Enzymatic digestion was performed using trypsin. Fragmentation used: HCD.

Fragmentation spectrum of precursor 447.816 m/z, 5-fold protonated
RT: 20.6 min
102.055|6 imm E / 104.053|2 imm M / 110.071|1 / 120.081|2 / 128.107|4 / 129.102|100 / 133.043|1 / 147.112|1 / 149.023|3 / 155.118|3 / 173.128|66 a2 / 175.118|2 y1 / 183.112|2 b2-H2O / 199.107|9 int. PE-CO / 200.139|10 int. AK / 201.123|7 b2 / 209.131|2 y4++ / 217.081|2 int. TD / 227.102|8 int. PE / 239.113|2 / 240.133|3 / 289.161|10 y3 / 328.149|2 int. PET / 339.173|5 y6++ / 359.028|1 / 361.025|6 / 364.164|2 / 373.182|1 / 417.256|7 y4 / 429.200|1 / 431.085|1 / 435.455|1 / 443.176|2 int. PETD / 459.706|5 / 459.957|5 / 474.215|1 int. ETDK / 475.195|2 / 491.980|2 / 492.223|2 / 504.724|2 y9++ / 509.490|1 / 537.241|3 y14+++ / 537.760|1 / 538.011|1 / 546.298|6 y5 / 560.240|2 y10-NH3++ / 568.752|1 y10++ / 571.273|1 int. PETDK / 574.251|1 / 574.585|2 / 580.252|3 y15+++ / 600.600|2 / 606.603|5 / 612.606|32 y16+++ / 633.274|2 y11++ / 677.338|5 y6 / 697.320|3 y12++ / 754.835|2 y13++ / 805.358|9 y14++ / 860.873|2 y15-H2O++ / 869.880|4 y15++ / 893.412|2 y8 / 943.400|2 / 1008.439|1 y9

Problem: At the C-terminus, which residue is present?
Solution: Arginine, written R.

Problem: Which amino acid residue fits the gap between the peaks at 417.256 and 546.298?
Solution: Observed 129.042, residue mass 129.043, matched to glutamate (E).

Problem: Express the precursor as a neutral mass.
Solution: The calculation (m/z − 1.00728) × 5 returns 2234.044 Da.

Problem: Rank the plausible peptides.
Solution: SLAKPETDKEQDSEMEKGGR (confidence 0.99)